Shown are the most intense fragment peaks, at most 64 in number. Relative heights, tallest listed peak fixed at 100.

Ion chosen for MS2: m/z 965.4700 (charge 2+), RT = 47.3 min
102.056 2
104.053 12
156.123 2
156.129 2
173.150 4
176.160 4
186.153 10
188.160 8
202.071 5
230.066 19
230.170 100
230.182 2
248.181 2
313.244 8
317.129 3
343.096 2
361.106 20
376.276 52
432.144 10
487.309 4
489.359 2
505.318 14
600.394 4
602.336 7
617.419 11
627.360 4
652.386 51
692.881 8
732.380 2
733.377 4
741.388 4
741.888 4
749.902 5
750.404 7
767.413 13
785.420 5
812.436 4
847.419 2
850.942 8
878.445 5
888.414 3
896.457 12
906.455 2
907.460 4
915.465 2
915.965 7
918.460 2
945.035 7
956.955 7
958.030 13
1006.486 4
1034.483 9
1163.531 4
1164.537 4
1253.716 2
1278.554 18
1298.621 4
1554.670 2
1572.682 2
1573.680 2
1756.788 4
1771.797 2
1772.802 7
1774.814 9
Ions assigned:
y(1) 376.276
y(2) 505.318
y(3) 652.386
y(4) 767.413
y(5) 896.457
b(6) 1034.483
b(7) 1163.531
b(8) 1278.554
b(10) 1554.670
y(2)-H2O 487.309
y(5)-H2O 878.445
a(6) 1006.486
prec-NH3++ 956.955
MAN internal 317.129
imm. E 102.056
imm. M 104.053
whole tag 230.170
b(7) iso1 1164.537
Rank 1: [+229.1629]-EMANMK[+100.0160]EDFEK[+229.1629]
P(correct): 0.85
Could also be: something unlisted (confidence 0.15)
Molecular formula: C77[13C]8H134N16[15N]2O28S2 | Share of listed intensity explained: 56% | Cleavages seen: 5 of 10 | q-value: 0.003 | Source protein: Myosin-4 (Myh4, Q5SX39) | Position in protein: 852-862 | Measured neutral mass: 1928.925 Da

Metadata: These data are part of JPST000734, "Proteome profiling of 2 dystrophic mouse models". The sample was taken from Mus musculus. Experimental condition: strain: C57BL/6 background; material: tibialis anterior muscle; health: mixed: healthy and Duchenne muscular dystrophy models; time: 80 weeks of age; multiplexed genotypes: wild type, mdx, mdx52 (3 mice each); fraction: IEF fraction 14. The enzyme used for digestion was trypsin. Tandem mass spectra were obtained on Q Exactive by means of HCD fragmentation.